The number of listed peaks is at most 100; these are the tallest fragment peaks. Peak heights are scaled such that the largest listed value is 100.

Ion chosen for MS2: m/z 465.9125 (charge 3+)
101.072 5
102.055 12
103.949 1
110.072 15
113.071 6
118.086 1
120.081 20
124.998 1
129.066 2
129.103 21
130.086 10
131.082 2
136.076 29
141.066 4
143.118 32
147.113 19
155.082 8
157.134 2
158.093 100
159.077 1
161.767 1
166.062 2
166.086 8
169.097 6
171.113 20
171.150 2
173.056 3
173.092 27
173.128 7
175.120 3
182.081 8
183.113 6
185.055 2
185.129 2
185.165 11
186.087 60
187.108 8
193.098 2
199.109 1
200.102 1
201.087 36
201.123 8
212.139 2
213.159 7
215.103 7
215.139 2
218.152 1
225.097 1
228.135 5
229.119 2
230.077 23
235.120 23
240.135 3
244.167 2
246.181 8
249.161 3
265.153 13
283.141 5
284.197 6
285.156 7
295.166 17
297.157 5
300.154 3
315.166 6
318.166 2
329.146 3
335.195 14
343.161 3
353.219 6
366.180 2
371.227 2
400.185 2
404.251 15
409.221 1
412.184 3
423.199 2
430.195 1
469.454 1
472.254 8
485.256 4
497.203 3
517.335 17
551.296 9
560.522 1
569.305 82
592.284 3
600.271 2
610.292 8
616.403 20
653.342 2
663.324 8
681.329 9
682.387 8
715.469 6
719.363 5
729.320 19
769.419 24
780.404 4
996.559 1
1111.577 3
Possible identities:
#1 [+57.0215]-GAVDGGLSIPHSTK (prob. 0.70)
#2 none of these (prob. 0.30)
What each peak is: 110.072 [imm(H)]; 129.103 [y(1)-H2O]; 130.086 [y(1)-NH3]; 147.113 [y(1)]; 158.093 [a(2)]; 186.087 [b(2)]; 228.135 [internal GGL]; 230.077 [internal DGG]; 285.156 [b(3)]; 315.166 [internal GGLS]; 318.166 [y(3)-NH3]; 329.146 [internal VDGG]; 335.195 [y(3)]; 343.161 [internal AVDG]; 371.227 [internal GLSI]; 400.185 [b(4)]; 423.199 [internal PHST]; 472.254 [y(4)]; 551.296 [y(5)-H2O]; 569.305 [y(5)]; 682.387 [y(6)]; 769.419 [y(7)]; 996.559 [y(10)]; 1111.577 [y(11)]

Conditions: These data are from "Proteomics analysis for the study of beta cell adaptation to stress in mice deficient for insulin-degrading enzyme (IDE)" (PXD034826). Sample origin: Mus musculus. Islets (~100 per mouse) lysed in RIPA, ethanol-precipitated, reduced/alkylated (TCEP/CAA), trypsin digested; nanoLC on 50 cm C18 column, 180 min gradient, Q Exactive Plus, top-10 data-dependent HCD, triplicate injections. The sample: strain: NOD; material: pancreatic islets. The proteins were cleaved with trypsin. Where isotope peaks gave a fragment's charge, it was converted to its singly charged m/z.